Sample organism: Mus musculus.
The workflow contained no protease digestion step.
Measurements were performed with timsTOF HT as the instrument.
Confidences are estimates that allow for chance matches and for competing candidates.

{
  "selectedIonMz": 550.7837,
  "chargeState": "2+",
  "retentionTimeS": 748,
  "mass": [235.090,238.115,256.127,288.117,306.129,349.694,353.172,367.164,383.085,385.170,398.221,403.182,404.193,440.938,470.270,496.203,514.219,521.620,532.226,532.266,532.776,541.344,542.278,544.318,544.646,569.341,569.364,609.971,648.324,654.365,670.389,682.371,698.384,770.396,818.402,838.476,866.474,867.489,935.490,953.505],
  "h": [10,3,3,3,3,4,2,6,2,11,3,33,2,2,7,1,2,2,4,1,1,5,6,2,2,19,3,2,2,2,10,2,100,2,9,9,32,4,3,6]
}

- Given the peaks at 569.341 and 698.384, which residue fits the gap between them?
  With a residue mass of 129.043, glutamate (E) matches the gap of 129.043.

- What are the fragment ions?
  235.090 [y(2) +SE]; 306.129 [y(3) +A]; 403.182 [y(4) +P]; 532.226 [y(5) +E]; 470.270 [b(4)]; 569.341 [b(5) +V]; 698.384 [b(6) +E]; 349.694 [b(6)(2+)]; 398.221 [b(7)(2+) +P]; 866.474 [b(8) +A]; 953.505 [b(9) +S]; 288.117 [y(3)-H2O]; 385.170 [y(4)-H2O]; 514.219 [y(5)-H2O]; 935.490 [b(9)-H2O]; 541.344 [a(5)]; 670.389 [a(6)]; 838.476 [a(8)]; 542.278 [precursor-NH3(2+)]; 256.127 [internal PAS]

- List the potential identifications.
  REALVEPASE (secure)

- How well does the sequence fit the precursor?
  Computed m/z 550.7828, giving +1.7 ppm error.